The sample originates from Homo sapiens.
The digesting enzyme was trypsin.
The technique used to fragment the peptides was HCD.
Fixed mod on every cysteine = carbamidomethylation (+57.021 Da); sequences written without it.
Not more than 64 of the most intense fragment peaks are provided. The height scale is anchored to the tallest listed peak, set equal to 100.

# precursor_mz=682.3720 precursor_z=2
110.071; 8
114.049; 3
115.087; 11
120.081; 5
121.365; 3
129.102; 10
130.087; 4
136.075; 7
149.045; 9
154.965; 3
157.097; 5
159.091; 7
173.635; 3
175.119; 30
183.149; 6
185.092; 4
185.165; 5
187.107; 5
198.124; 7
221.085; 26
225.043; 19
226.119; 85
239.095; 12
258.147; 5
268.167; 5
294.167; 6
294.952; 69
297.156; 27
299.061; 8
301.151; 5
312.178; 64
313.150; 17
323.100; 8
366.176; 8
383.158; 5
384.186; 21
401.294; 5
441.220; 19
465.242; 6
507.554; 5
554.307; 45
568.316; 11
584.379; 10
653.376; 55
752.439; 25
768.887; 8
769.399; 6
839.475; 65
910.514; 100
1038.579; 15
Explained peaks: y1+ = 175.119, y2+ = 312.178, y3+ = 441.220, y4+ = 554.307, y5+ = 653.376, y6+ = 752.439, y7+ = 839.475, y8+ = 910.514, y9+ = 1038.579, y10++ = 568.316, y2-H2O+ = 294.167, internal-SP-CO = 157.097, internal-SP = 185.092, internal-SV = 187.107, internal-PQ-CO = 198.124, internal-PQ = 226.119, internal-ASV = 258.147, internal-PQA = 297.156, internal-SPQ = 313.150, internal-SPQA = 384.186, imm H = 110.071
Possible peptides:
* [+42.0106]-VSPQASVVLEHR | high
PTMs: acetylation on the N-terminus
Molecular formula: C59H98N18O19
Monoisotopic mass: 1362.7256 Da
Matched intensity: 69%
From protein: Break repair meiotic recombinase recruitment factor 1 (BRME1, Q0VDD7)
Protein's organism: Homo sapiens
Observed mass: 1362.729 Da
Residues whose order the peaks leave open: V1-S2